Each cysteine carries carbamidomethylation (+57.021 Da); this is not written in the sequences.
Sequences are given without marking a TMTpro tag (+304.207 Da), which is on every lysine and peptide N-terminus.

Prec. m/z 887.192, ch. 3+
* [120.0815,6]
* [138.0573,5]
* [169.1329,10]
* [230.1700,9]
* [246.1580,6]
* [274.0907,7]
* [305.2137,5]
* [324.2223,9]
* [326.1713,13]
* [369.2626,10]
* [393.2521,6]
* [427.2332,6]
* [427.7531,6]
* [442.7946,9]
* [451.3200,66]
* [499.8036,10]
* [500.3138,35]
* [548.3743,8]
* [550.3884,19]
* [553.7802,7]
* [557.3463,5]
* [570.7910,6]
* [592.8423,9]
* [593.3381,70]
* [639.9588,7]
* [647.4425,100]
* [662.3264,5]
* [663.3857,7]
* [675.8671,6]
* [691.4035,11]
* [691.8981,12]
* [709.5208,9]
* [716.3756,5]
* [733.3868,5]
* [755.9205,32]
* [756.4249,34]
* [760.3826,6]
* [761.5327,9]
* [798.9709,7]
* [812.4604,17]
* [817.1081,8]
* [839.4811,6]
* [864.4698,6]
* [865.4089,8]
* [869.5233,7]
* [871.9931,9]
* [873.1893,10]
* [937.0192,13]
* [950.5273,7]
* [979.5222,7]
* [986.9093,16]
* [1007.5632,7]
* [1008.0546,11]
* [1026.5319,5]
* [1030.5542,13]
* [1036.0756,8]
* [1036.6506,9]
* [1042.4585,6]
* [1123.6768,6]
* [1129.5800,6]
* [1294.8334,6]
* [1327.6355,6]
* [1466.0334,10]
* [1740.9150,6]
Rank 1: KFDADPVELFEIPVK, probability 99%
Modified residues: only the fixed ones
Bonds covered: 11 of 14
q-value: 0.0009
Protein match: Glycerophosphocholine phosphodiesterase GPCPD1 (GPCPD1, Q9NPB8)
Protein positions: 384-398
Organism: Homo sapiens
Neutral mass: 2658.554 Da
Order taken from the database: A4-D5, P6-V7, F10-E11
Identified fragments: 647.4425 is y(3) | 593.3381 is b(5)^2 | 451.3200 is y(1) | 500.3138 is b(3)^2 | 756.4249 is b(8)^2 M+1 | 755.9205 is b(8)^2 | 550.3884 is y(2) | 812.4604 is b(9)^2 | 326.1713 is internal PVE | 691.4035 is b(7)^2 | 369.2626 is b(1)^2 | 1036.6506 is y(6) | 442.7946 is b(2)^2 | 709.5208 is a(1) | 324.2223 is y(3)^2 | 950.5273 is b(11)^2 | 120.0815 is immonium F | 305.2137 is tag ion

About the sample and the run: In terms of species, the sample is from Homo sapiens. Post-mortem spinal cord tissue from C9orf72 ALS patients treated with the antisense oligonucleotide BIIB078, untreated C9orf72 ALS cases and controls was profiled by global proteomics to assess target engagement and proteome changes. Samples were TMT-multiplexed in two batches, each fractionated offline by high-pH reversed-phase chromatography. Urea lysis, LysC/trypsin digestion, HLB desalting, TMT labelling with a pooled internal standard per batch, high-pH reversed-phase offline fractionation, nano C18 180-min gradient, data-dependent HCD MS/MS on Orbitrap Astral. Sample conditions: run type: fraction series; material: spinal cord tissue; extract: high-pH reversed-phase peptide fraction; fraction: 06. The proteins had been digested by trypsin. Note that the data were acquired on Orbitrap Astral with HCD fragmentation.